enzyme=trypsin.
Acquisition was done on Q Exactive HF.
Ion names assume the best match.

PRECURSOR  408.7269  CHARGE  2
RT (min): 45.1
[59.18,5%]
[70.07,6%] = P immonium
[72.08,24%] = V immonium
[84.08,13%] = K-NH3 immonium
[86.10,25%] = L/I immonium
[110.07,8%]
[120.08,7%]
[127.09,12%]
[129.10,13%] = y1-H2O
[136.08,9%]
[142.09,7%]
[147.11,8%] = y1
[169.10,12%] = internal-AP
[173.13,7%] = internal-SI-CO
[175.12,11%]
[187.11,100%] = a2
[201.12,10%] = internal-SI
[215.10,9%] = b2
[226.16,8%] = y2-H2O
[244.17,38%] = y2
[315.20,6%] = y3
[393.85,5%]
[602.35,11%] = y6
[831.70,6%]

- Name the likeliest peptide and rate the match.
  1) DVSISAPK - confident, 99%